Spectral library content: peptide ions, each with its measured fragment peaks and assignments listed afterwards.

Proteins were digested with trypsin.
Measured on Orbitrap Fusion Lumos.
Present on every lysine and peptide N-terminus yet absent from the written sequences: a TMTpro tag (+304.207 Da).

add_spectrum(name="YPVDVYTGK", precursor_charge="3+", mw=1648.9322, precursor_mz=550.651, ms2=[(136.0754, 40, "immonium Y"), (167.0550, 3), (192.1022, 3), (221.0838, 6), (225.0425, 9), (226.8254, 10), (230.1696, 8), (237.1229, 5, "int(YT-CO)"), (239.0944, 18), (265.1177, 3, "int(YT)"), (283.1685, 7), (295.1027, 4), (299.0613, 8), (305.2149, 7, "whole tag"), (312.1548, 15, "int(PVD)"), (369.1215, 4), (377.7240, 6, "y4-H2O²⁺"), (388.2889, 3), (390.2157, 5), (440.2826, 8, "a1"), (451.3195, 19, "y1"), (467.2756, 4), (468.2772, 78, "b1"), (505.3302, 5), (507.3383, 3), (508.3409, 61, "y2"), (588.4031, 5), (591.3770, 3, "y3-H2O"), (609.3884, 43, "y3"), (619.3718, 5), (636.4055, 3, "a3"), (664.3982, 9, "b3"), (687.4702, 3), (754.4399, 8, "y4-H2O"), (772.4512, 11, "y4"), (778.4249, 5), (779.4249, 100, "b4"), (850.4996, 3, "a5"), (872.5541, 3), (878.4933, 26, "b5")])
Certainty: high

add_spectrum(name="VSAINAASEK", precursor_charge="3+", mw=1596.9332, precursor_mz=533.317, ms2=[(149.0444, 15), (167.0550, 28), (221.0838, 44), (225.0424, 67), (226.8134, 12), (226.8296, 12), (227.0218, 5), (230.1702, 8), (239.0944, 100), (281.0509, 7), (295.1024, 11), (299.0612, 52), (305.2138, 7, "whole tag"), (313.1125, 4), (338.2218, 3), (355.0692, 8), (359.0284, 7), (369.1219, 6), (376.2884, 4, "a1"), (395.2447, 4), (404.2822, 11, "b1"), (418.2990, 6), (420.2408, 97), (430.7625, 5), (451.3190, 26, "y1"), (461.3411, 3), (491.3145, 6, "b2"), (505.3299, 20), (544.3418, 7, "b3-H2O"), (550.3884, 4), (562.3512, 53, "b3"), (580.3603, 11, "y2"), (667.3948, 20, "y3"), (675.4357, 23, "b4"), (720.4196, 3, "y4-H2O"), (738.4313, 7, "y4"), (745.3698, 3), (789.4778, 11, "b5"), (860.5184, 4, "b6"), (1155.9413, 3)])
Certainty: high

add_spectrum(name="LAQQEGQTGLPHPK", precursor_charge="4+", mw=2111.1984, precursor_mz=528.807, ms2=[(166.0607, 5), (175.1186, 5), (200.1029, 4, "int(AQ)"), (207.1235, 10, "int(PH-CO)"), (226.8279, 7), (235.1187, 24, "int(PH)"), (240.0975, 6), (241.0819, 5), (245.1713, 3), (253.6844, 3), (274.6902, 5, "y2²⁺"), (297.1183, 3), (305.2139, 11, "whole tag"), (309.2009, 5), (343.2186, 7, "y3²⁺"), (352.1133, 3), (390.3031, 9, "a1"), (391.7455, 20, "y4²⁺"), (418.2982, 59, "b1"), (451.3192, 8, "y1"), (476.7968, 6, "y6²⁺"), (489.3351, 63, "b2"), (506.3624, 14), (547.3683, 3), (548.3723, 100, "y2"), (589.3976, 6, "a3"), (617.3935, 33, "b3"), (619.8618, 13, "y9²⁺"), (684.3789, 5, "y10²⁺"), (685.4344, 5, "y3"), (718.4487, 4), (719.4523, 4), (745.4481, 6, "b4"), (782.4837, 18, "y4"), (895.4891, 6), (897.4921, 3), (898.4988, 6), (899.5006, 29), (901.5065, 26), (929.5026, 4)])
Certainty: high